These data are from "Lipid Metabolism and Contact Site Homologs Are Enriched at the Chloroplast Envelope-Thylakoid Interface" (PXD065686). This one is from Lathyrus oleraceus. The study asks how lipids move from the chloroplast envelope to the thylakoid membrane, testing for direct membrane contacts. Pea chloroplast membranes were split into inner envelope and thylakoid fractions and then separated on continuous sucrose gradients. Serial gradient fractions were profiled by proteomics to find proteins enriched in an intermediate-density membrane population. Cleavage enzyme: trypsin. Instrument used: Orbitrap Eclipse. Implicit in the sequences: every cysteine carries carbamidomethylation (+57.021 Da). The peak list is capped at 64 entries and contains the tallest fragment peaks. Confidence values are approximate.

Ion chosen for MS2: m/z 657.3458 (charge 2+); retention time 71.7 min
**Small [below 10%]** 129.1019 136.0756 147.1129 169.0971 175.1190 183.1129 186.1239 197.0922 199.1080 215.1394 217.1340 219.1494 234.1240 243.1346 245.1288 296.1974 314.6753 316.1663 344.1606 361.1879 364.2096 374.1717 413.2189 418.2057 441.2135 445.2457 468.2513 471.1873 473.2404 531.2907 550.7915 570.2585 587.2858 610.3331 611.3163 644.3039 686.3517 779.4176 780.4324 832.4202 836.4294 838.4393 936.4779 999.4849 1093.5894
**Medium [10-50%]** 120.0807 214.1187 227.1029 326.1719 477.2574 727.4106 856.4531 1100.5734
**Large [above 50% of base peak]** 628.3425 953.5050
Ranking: {"VNFPEVPIGGER": "high, 99%"}
Theoretical neutral mass: 1312.6776 Da
Matched intensity: 90%
Observed mass: 1312.677 Da
Marked peaks: immonium F (120.0807); y(1) (175.1190); a(2) (186.1239); b(2)-NH3 (197.0922); int(PE-CO) (199.1080); b(2) (214.1187); int(FP-CO) (217.1340); int(PE) (227.1029); int(FP) (245.1288); y(6) 2+ (314.6753); int(PEV) (326.1719); b(3)-NH3 (344.1606); b(3) (361.1879); y(7) 2+ (364.2096); int(FPE) (374.1717); y(4) (418.2057); b(4)-NH3 (441.2135); y(9)-H2O 2+ (468.2513); int(FPEV) (473.2404); y(9) 2+ (477.2574); y(5) (531.2907); y(10) 2+ (550.7915); b(5)-NH3 (570.2585); b(5) (587.2858); y(6)-H2O (610.3331); y(6)-NH3 (611.3163); y(6) (628.3425); b(6) (686.3517); y(7) (727.4106); y(8)-H2O (838.4393); y(8) (856.4531); b(9)-NH3 (936.4779); b(9) (953.5050); y(10) (1100.5734)